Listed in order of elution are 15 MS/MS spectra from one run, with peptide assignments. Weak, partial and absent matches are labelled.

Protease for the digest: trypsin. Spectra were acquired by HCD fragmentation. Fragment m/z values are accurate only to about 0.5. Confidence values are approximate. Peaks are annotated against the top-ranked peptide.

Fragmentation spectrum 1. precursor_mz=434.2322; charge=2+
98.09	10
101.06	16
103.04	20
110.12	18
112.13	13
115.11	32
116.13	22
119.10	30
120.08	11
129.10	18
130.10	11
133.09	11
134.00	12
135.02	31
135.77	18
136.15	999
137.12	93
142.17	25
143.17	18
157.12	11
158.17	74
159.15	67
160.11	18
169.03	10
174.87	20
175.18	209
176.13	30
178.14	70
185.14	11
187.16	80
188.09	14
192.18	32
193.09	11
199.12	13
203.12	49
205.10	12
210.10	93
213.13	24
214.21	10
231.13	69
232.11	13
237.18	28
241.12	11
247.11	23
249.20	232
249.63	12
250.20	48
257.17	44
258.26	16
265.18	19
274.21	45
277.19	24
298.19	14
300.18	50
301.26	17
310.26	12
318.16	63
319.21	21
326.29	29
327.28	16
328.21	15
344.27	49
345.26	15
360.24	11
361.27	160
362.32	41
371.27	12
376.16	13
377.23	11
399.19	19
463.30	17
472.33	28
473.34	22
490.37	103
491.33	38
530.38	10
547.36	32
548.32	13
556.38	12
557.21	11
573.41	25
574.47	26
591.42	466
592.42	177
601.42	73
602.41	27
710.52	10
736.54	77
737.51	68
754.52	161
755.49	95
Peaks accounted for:
mz,ion
175.18,y1 +R
361.27,y3 +VS
490.37,y4 +E
591.42,y5 +T
277.19,b2 +YI
158.17,y1-NH3
472.33,y4-H2O
573.41,y5-H2O
249.20,a2
362.32,y3 M+1
491.33,y4 M+1
592.42,y5 M+1
Putative peptide: YITEVSR (confidence 60%); alternatively another sequence or form (confidence 40%)

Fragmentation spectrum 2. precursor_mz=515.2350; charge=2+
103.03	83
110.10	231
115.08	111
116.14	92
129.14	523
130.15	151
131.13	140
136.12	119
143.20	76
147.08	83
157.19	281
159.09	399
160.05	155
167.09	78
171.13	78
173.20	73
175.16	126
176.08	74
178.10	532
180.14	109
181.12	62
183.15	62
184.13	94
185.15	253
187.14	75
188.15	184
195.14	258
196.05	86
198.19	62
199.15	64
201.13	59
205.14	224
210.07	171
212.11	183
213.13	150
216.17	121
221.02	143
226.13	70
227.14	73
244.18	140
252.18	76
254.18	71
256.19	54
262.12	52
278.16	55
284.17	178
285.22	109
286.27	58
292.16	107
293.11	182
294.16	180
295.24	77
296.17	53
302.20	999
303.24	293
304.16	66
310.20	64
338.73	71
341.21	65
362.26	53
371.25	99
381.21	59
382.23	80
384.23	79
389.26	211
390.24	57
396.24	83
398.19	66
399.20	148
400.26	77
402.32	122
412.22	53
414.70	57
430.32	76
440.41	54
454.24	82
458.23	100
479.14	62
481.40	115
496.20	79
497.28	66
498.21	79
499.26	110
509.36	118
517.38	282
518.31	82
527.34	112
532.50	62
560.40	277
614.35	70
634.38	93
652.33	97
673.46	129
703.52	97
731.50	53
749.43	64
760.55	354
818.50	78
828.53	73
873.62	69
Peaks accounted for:
mz,ion
205.14,y1 +W
302.20,y2 +P
389.26,y3 +S
517.38,y4 +K
703.52,y6 +AD
818.50,y7 +D
458.23,y8²⁺ +P
212.11,b2 +NP
398.19,b4 +DA
187.14,y1-H2O
284.17,y2-H2O
371.25,y3-H2O
499.26,y4-H2O
614.35,y5-H2O
195.14,b2-NH3
310.20,b3-NH3
381.21,b4-NH3
496.20,b5-NH3
184.13,a2
159.09,immonium W
390.24,y3 M+1
518.31,y4 M+1
Putative peptide: NPDADKSPW (confidence 99%)

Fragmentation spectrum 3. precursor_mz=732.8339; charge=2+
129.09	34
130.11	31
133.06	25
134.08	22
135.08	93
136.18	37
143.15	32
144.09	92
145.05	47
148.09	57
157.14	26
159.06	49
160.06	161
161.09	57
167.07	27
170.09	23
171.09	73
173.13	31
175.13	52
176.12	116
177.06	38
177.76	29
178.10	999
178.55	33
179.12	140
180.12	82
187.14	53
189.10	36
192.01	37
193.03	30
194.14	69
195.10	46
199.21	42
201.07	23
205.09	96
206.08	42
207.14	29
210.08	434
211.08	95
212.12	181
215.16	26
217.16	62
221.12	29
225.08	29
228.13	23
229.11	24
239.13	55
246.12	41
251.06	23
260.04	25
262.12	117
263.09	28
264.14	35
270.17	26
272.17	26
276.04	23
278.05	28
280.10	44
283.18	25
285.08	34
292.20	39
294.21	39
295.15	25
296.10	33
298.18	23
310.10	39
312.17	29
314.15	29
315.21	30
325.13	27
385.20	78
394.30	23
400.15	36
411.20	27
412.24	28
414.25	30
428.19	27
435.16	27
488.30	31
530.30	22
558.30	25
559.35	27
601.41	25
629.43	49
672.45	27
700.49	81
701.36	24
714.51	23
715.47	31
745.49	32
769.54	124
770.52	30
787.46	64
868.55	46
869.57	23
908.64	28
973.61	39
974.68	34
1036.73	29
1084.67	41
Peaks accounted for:
mz,ion
148.09,y1 +E
205.09,y2 +G
292.20,y3 +S
239.13,b2 +HT
530.30,b5 +FSG
629.43,b6 +V
700.49,b7 +A
787.46,b8 +S
187.14,y2-H2O
221.12,b2-H2O
769.54,b8-H2O
868.55,b9-H2O
601.41,a6
701.36,b7 M+1
770.52,b8-H2O M+1
869.57,b9-H2O M+1
Putative peptide: HTFSGVASVESASGE (confidence 90%)

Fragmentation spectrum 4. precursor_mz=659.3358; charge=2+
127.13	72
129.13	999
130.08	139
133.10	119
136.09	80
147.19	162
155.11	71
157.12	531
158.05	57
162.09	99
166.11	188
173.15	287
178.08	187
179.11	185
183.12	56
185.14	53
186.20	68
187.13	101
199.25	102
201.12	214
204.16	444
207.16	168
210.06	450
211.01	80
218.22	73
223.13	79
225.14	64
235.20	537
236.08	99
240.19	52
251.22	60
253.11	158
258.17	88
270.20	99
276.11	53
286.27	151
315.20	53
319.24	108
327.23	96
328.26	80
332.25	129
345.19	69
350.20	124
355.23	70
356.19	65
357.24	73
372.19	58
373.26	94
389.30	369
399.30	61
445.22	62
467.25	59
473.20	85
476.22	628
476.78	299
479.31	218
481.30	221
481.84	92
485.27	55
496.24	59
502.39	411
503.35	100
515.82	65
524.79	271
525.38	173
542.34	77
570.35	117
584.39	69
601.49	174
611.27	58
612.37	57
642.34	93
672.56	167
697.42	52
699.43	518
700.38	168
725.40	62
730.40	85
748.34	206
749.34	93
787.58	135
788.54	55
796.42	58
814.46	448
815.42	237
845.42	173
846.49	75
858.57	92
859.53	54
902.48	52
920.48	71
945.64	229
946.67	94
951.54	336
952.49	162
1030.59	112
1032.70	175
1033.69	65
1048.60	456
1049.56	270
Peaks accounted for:
mz,ion
147.19,y1 +K
218.22,y2 +A
332.25,y3 +N
389.30,y4 +G
502.39,y5 +L
601.49,y6 +V
672.56,y7 +A
787.58,y8 +D
858.57,y9 +A
945.64,y10 +S
1032.70,y11 +S
173.15,b2 +GD
286.27,b3 +L
373.26,b4 +S
129.13,y1-H2O
201.12,y2-NH3
315.20,y3-NH3
372.19,y4-NH3
485.27,y5-NH3
584.39,y6-NH3
155.11,b2-H2O
355.23,b4-H2O
699.43,b8-H2O
258.17,a3
345.19,a4
700.38,b8-H2O M+1
859.53,y9 M+1
946.67,y10 M+1
1033.69,y11 M+1
Putative peptide: GDLSSADAVLGNAK (confidence 99%)

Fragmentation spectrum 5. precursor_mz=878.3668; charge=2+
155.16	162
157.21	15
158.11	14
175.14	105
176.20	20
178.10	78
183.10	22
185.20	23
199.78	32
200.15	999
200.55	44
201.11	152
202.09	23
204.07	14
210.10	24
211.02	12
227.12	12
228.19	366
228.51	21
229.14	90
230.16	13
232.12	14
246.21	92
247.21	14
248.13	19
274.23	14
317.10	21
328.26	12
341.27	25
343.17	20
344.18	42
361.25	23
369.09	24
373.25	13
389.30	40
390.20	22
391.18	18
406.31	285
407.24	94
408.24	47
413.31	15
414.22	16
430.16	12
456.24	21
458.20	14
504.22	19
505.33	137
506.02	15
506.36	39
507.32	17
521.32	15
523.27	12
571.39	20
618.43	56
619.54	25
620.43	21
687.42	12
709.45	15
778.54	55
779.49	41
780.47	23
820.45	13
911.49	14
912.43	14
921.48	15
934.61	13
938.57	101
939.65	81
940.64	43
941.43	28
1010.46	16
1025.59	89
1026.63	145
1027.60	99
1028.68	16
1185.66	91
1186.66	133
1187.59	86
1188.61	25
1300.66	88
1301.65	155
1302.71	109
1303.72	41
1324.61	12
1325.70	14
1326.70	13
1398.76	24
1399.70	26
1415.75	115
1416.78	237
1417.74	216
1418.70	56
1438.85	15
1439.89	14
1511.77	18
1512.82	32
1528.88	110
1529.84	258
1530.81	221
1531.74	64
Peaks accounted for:
mz,ion
175.14,y1 +R
246.21,y2 +A
406.31,y3 +C[+57.0215]
505.33,y4 +V
618.43,y5 +L
778.54,y6 +C[+57.0215]
938.57,y7 +C[+57.0215]
1025.59,y8 +S
1185.66,y9 +C[+57.0215]
1300.66,y10 +D
1415.75,y11 +D
1528.88,y12 +L
228.19,b2 +[+57.0215]-AV
341.27,b3 +L
456.24,b4 +D
389.30,y3-NH3
1398.76,y11-NH3
210.10,b2-H2O
200.15,a2
407.24,y3 M+1
619.54,y5 M+1
1399.70,y11-NH3 M+1
Putative peptide: [+57.0215]-AVLDDC[+57.0215]SC[+57.0215]C[+57.0215]LVC[+57.0215]AR (confidence 70%); alternatively another sequence or form (confidence 30%)

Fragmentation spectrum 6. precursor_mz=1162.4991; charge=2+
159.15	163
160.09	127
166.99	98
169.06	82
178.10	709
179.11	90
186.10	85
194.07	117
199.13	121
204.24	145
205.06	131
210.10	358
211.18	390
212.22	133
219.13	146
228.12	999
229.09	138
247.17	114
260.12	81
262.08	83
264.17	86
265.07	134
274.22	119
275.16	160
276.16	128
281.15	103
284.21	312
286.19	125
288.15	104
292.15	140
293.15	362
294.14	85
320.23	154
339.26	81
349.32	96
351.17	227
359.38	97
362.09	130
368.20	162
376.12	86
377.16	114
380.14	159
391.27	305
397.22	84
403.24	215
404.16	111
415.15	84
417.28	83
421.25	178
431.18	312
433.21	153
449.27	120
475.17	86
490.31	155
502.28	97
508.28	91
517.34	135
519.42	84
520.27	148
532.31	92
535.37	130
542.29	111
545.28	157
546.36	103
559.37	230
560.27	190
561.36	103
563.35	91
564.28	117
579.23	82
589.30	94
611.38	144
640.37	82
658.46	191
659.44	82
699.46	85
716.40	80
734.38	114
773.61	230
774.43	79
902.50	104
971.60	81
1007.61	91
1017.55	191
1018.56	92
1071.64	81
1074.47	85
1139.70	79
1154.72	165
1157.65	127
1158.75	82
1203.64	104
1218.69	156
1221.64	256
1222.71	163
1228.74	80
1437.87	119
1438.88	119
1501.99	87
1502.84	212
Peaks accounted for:
mz,ion
281.15,y2 +VY
1071.64,y9
1218.69,y10 +F
228.12,b2 +VQ
391.27,b3 +Y
520.27,b4 +E
210.10,b2-H2O
211.18,b2-NH3
502.28,b4-H2O
589.30,b5-H2O
902.50,b8-H2O
579.23,a5
Putative peptide: VQYESSEPADFKVDEDGM[+15.9949]VY (confidence 80%); alternatively another sequence or form (confidence 20%)

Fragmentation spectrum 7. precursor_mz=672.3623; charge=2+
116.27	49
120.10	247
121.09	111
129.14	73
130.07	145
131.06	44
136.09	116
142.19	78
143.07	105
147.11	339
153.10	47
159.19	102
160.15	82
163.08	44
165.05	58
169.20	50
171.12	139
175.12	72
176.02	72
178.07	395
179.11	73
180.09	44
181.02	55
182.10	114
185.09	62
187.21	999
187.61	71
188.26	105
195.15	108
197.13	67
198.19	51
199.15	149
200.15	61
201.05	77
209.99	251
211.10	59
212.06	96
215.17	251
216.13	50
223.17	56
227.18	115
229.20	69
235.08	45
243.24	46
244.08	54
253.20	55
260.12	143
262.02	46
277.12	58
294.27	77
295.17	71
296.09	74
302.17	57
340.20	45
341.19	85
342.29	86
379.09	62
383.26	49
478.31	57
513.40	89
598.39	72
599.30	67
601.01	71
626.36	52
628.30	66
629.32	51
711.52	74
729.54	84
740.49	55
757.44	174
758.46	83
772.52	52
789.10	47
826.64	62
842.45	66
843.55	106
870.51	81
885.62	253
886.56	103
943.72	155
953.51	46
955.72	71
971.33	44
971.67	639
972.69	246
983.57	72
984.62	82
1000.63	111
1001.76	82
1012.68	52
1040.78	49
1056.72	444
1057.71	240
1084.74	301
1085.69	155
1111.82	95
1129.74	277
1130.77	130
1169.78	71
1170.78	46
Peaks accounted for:
mz,ion
147.11,y2 +GA
260.12,y3 +L
772.52,y7
885.62,y8 +L
1000.63,y9 +D
1129.74,y10 +E
215.17,b2 +TI
843.55,b7
971.67,b8 +Q
1084.74,b9 +I
129.14,y2-H2O
598.39,y6-H2O
983.57,y9-NH3
197.13,b2-H2O
711.52,b6-NH3
953.51,b8-H2O
187.21,a2
1169.78,a10
886.56,y8 M+1
972.69,b8 M+1
1001.76,y9 M+1
1085.69,b9 M+1
1130.77,y10 M+1
Putative peptide: TIEDLRDQILGA (confidence 99%)

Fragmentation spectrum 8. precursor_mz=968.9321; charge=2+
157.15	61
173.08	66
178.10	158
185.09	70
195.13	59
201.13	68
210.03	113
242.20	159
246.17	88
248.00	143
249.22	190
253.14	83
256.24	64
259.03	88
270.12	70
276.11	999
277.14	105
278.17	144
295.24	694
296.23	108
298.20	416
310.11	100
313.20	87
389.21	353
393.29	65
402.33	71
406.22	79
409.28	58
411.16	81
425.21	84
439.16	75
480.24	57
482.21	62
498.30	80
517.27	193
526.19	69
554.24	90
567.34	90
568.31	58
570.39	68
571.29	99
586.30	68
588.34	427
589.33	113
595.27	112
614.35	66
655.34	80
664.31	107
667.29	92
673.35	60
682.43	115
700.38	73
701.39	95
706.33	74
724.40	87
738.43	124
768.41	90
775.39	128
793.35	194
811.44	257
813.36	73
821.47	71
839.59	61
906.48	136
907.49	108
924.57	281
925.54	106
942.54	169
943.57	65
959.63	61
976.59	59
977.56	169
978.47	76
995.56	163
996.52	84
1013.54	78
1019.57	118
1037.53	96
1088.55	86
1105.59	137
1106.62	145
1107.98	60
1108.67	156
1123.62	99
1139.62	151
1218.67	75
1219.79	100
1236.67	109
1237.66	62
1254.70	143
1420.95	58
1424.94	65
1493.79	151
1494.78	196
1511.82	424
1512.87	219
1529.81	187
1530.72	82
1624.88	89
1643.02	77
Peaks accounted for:
mz,ion
295.24,y2 +YL
554.24,y10²⁺
1236.67,y11 +E
276.11,b2 +DC[+57.0215]
389.21,b3 +L
517.27,b4 +Q
588.34,b5 +A
701.39,b6 +L
1139.62,b10
1254.70,b11 +D
1529.81,b14 +TSS
278.17,y2-NH3
1218.67,y11-H2O
570.39,b5-H2O
571.29,b5-NH3
813.36,b7-NH3
1511.82,b14-H2O
673.35,a6
589.33,b5 M+1
1512.87,b14-H2O M+1
1530.72,b14 M+1
Putative peptide: DC[+57.0215]LQALEDGHDTSSIYL (confidence 99%)

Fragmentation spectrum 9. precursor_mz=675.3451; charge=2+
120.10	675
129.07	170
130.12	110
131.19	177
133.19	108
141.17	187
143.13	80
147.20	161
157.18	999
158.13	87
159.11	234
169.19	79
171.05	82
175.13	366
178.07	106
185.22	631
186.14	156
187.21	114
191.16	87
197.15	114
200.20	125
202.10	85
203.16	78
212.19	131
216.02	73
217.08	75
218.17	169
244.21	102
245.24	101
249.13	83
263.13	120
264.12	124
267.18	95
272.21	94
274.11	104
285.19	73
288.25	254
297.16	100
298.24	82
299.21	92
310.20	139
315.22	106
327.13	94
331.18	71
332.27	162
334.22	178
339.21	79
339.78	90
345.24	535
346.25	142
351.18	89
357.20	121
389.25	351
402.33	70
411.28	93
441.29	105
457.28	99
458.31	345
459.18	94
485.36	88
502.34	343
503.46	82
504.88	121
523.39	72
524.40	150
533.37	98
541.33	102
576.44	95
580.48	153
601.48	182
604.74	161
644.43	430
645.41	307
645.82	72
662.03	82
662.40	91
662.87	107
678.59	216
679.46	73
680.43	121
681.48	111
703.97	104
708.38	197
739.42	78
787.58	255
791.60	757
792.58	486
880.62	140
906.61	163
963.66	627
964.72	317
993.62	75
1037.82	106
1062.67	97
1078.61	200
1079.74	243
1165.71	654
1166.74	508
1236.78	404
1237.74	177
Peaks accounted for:
mz,ion
175.13,y1 +R
288.25,y2 +L
345.24,y3 +G
458.31,y4 +I
644.43,y5 +W
791.60,y6 +F
906.61,y7 +D
963.66,y8 +G
1078.61,y9 +D
1165.71,y10 +S
1236.78,y11 +A
185.22,b2 +LA
272.21,b3 +S
1062.67,b10
541.33,b6-H2O
244.21,a3
157.18,a2 or y1-H2O
120.10,immonium F
159.11,immonium W
459.18,y4 M+1
792.58,y6 M+1
964.72,y8 M+1
1166.74,y10 M+1
1237.74,y11 M+1
Putative peptide: LASDGDFWIGLR (confidence 99%)

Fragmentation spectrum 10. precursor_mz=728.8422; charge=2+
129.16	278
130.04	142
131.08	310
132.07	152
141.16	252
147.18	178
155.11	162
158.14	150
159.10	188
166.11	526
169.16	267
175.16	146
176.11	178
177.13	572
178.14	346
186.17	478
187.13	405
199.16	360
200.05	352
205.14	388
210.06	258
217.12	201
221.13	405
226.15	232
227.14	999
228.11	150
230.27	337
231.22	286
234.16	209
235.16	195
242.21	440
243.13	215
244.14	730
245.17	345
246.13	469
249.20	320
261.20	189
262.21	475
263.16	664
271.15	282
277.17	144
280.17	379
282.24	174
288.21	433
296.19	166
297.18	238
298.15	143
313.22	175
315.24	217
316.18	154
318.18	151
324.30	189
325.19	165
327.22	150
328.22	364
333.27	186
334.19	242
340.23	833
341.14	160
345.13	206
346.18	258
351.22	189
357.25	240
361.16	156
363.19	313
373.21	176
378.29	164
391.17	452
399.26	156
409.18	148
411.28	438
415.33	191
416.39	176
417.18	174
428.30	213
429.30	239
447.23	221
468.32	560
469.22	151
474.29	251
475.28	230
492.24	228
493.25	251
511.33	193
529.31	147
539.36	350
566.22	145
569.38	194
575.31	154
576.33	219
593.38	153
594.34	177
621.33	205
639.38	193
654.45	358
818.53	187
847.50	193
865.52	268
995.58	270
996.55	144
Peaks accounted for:
mz,ion
166.11,y1 +F
280.17,y2 +N
351.22,y3 +A
818.53,y7
205.14,b2 +FG
262.21,b3 +G
391.17,b4 +E
639.38,b6 +FT
334.19,y3-NH3
575.31,y5-NH3
244.14,b3-H2O
373.21,b4-H2O
621.33,b6-H2O
177.13,a2
234.16,a3
363.19,a4
Putative peptide: FGGEFTPELQANF (confidence 98%)

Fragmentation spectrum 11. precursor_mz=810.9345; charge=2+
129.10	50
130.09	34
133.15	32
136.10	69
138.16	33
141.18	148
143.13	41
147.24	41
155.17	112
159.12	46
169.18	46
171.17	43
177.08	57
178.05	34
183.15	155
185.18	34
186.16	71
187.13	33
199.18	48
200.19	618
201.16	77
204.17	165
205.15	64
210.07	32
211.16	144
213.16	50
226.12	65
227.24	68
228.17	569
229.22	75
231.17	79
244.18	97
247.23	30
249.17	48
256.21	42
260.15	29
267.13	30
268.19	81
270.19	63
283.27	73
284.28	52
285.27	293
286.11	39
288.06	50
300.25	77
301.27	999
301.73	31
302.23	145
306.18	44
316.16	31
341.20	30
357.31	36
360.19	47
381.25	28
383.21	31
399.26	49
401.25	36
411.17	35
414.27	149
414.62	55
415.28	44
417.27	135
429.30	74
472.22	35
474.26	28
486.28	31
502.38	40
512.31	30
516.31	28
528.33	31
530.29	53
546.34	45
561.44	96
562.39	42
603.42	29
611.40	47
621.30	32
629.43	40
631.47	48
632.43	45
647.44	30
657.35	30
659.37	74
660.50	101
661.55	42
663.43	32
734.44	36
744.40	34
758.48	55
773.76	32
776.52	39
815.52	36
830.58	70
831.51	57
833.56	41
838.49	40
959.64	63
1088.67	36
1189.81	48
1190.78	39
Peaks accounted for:
mz,ion
204.17,y1 +K[+57.0215]
301.27,y2 +P
561.44,y4 +FL
660.50,y5 +V
830.58,y7 +GI
959.64,y8 +E
1088.67,y9 +E
1189.81,y10 +T
228.17,b2 +NL
285.27,b3 +G
186.16,y1-H2O
283.27,y2-H2O
211.16,b2-NH3
267.13,b3-H2O
268.19,b3-NH3
516.31,b5-NH3
200.19,a2
414.27,b4-H2O or y3
562.39,y4 M+1
661.55,y5 M+1
1190.78,y10 M+1
Putative peptide: NLGFTEEGIVFLPK[+57.0215] (confidence 55%); alternatively another sequence or form (confidence 45%)

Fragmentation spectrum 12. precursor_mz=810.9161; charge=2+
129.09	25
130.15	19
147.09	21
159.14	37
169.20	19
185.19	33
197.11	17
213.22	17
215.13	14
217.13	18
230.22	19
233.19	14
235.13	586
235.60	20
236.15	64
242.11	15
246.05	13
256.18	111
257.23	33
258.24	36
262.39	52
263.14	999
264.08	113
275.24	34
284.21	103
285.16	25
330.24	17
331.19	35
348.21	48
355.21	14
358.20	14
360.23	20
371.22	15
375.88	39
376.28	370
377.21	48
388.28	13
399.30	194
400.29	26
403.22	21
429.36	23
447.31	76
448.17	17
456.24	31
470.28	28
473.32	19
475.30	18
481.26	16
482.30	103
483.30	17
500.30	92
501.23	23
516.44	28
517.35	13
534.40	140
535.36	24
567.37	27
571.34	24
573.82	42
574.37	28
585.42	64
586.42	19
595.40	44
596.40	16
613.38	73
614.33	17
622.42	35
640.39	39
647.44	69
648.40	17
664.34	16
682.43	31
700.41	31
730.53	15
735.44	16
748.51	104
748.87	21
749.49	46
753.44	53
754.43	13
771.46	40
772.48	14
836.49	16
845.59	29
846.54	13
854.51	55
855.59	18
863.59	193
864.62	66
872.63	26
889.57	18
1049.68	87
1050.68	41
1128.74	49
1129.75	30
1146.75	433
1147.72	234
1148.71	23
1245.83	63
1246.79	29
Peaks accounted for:
mz,ion
147.09,y1 +K
275.24,y2 +Q
534.40,y5 +SAT
647.44,y6 +L
748.51,y7 +T
863.59,y8 +D
1049.68,y9 +W
1146.75,y10 +P
263.14,b2 +DF
258.24,y2-NH3
429.36,y4-H2O
1128.74,y10-H2O
235.13,a2
348.21,a3
376.28,y3 or b3
159.14,immonium W
535.36,y5 M+1
648.40,y6 M+1
864.62,y8 M+1
1050.68,y9 M+1
1129.75,y10-H2O M+1
1147.72,y10 M+1
Putative peptide: DFIVPWDTLSATQK (confidence 98%)

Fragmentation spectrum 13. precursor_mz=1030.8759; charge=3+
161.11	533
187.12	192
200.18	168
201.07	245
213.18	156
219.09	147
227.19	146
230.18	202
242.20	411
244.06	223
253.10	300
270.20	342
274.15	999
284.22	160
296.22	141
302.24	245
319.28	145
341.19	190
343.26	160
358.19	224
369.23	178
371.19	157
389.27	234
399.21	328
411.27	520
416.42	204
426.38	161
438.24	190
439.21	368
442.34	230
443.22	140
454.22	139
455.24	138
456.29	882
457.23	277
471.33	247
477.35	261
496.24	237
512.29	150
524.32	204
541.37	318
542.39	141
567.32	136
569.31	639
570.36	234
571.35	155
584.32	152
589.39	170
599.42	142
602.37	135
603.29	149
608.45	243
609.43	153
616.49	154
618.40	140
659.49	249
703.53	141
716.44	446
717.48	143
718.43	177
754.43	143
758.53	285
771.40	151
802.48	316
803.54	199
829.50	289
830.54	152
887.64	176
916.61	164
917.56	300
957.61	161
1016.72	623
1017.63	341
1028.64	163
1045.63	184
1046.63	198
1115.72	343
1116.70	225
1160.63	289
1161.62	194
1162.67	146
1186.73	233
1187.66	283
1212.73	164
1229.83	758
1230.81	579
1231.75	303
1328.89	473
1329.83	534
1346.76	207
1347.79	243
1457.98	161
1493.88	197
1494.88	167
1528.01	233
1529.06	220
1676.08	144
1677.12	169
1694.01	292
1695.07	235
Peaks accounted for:
mz,ion
416.42,y4
602.37,y6 +GE
659.49,y7 +G
758.53,y8 +V
887.64,y9 +E
1016.72,y10 +E
1115.72,y11 +V
1229.83,y12 +N
1328.89,y13 +V
1528.01,y15 +AK
389.27,b3 +[+43.0058]-MLT
589.39,b5 +AE
718.43,b6 +E
917.56,b8 +KA
916.61,b26³⁺
1212.73,y12-NH3
442.34,b4-H2O
1017.63,y10 M+1
1116.70,y11 M+1
1230.81,y12 M+1
1529.06,y15 M+1
Putative peptide: [+43.0058]-MLTAEEKASVISLFAKVNVEEVGGEALGR (confidence 55%); alternatively another sequence or form (confidence 45%)

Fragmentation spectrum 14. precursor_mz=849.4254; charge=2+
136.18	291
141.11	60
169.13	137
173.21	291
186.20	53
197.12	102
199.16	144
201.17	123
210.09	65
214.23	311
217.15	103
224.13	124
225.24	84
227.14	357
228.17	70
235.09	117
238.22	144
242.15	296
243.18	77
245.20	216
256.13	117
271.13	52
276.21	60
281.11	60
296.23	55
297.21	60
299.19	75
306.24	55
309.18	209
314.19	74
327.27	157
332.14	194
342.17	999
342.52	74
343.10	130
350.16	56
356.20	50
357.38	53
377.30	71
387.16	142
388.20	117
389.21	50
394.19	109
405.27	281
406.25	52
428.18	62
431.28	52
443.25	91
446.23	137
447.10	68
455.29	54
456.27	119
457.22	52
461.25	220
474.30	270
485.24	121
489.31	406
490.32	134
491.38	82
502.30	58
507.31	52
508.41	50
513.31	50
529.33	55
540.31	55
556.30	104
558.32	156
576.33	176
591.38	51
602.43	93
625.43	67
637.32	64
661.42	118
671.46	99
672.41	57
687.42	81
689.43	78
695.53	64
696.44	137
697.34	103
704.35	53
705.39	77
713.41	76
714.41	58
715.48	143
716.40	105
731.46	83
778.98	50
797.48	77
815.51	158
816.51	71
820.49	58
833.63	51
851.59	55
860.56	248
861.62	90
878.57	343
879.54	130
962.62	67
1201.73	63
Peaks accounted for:
mz,ion
245.20,y2 +IL
332.14,y3 +S
820.49,y7
242.15,b2 +QL
405.27,b3 +Y
502.30,b4 +P
731.46,b7 +ASA
878.57,b8 +F
227.14,y2-H2O
314.19,y3-H2O
461.25,y4-H2O
576.33,y5-H2O
705.39,y6-H2O
224.13,b2-H2O
387.16,b3-H2O
485.24,b4-NH3
556.30,b5-NH3
713.41,b7-H2O
214.23,a2
377.30,a3
474.30,a4
136.18,immonium Y
406.25,b3 M+1
879.54,b8 M+1
Putative peptide: QLYPASAFPEDFSIL (confidence 99%)

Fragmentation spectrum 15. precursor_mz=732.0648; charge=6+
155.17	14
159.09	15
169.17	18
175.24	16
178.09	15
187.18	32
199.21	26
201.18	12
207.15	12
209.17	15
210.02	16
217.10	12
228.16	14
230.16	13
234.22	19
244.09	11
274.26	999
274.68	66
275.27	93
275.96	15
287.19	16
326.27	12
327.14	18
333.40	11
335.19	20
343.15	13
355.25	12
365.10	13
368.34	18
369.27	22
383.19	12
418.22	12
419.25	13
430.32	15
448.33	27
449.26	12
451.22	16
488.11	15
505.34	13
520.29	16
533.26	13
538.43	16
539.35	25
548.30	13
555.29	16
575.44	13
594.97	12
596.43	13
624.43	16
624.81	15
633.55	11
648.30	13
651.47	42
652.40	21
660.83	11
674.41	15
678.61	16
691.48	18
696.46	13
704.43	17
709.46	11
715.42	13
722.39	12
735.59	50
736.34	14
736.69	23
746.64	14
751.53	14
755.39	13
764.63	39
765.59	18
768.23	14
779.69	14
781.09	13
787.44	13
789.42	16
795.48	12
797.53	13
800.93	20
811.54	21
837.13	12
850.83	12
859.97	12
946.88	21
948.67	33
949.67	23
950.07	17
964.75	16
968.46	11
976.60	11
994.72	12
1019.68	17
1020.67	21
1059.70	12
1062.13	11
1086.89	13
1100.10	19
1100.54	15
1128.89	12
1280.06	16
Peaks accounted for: no assignments
Putative peptide: none found